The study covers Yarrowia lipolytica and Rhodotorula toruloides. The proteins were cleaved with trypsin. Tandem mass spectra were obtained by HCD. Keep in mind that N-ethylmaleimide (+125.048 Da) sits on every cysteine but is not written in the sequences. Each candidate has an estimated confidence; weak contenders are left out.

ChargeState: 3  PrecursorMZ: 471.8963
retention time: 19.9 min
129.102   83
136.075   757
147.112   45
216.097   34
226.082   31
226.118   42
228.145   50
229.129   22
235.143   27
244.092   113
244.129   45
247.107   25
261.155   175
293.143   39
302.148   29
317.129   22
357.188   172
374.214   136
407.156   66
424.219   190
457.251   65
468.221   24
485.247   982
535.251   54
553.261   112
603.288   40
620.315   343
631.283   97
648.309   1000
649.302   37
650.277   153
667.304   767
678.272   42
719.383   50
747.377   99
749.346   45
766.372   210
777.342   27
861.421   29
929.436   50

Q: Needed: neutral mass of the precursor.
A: 1412.667 Da, from (m/z − 1.00728) × 3.

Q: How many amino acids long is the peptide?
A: 11 residues long.

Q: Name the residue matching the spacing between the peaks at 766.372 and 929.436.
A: A residue mass of 163.063, that of tyrosine (Y), matches the observed gap of 163.064.

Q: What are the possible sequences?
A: RAEQYVNEYNK
Estimated probability: 99%
Not ruled out: none in contention

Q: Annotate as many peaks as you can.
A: y1-H2O at 129.102; immonium Y at 136.075; y1 at 147.112; internal NE-CO at 216.097; internal NE-H2O at 226.082; b2 at 228.145; internal NE at 244.092; y2-NH3 at 244.129; y2 at 261.155; b3 at 357.188; internal NEY at 407.156; y3 at 424.219; a4 at 457.251; b4-NH3 at 468.221; b4 at 485.247; y4-H2O at 535.251; y4 at 553.261; a5 at 620.315; b5-NH3 at 631.283; b5 at 648.309; y5-NH3 at 650.277; y5 at 667.304; a6 at 719.383; b6 at 747.377; y6-NH3 at 749.346; y6 at 766.372; b7 at 861.421; y7 at 929.436

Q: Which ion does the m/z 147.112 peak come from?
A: m/z: 147.112 | Ion: y1 | Description: the last residue (K), charge 1+

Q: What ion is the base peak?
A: At m/z 648.309: b5, corresponding to the first 5 residues (RAEQY), charge 1+.

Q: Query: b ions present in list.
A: b2, b3, b4, b5, b6 and b7.